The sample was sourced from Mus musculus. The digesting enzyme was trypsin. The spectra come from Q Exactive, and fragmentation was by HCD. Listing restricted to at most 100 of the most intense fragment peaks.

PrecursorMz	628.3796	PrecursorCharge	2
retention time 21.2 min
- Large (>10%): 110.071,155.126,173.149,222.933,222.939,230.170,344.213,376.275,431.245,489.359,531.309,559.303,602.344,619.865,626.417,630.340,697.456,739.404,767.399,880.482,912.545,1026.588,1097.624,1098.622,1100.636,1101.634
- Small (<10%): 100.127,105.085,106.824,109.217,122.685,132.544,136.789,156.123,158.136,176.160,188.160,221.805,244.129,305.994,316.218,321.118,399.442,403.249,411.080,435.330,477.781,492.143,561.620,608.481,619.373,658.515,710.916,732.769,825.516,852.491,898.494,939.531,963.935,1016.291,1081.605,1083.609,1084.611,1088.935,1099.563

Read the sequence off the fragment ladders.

Charge 2+ and m/z 628.3796 put the neutral mass of the precursor at 1254.745 Da.

y-ion series, C-terminus onward, starting at 19.018 (water plus a proton):
y1 376.275: +357.257 = K(+229.16)
y2 489.359: +113.084 = L/I
y3 626.417: +137.058 = H
y4 697.456: +71.039 = A
y5 825.516: +128.060 = Q
y6 912.545: +87.029 = S
From the last y ion up to MH+: 343.21 = N with the terminal +229.16

With a proton (1.007) as the starting point, the b ladder from the N-terminus reads:
b1 344.213: +343.206 = N with the terminal +229.16
b2 431.245: +87.032 = S
b3 559.303: +128.058 = Q
b4 630.340: +71.037 = A
b5 767.399: +137.059 = H
b6 880.482: +113.083 = L/I
Spacing between the final b ion and MH+ minus water: 357.26 = K(+229.16)

The spectrum is assigned to (tmt)-NSQAHLK(tmt), calculated mass 1254.745 Da. These steps cannot tell L from I.

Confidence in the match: 99%
Fragment annotation:
110.071: imm. H
230.170: cleaved tag
316.218: a1
344.213: b1
376.275: y1
403.249: a2
431.245: b2
489.359: y2
531.309: a3
559.303: b3
602.344: a4
619.373: prec-H2O²⁺
619.865: prec-NH3²⁺
626.417: y3
630.340: b4
697.456: y4
739.404: a5
767.399: b5
825.516: y5
852.491: a6
880.482: b6
912.545: y6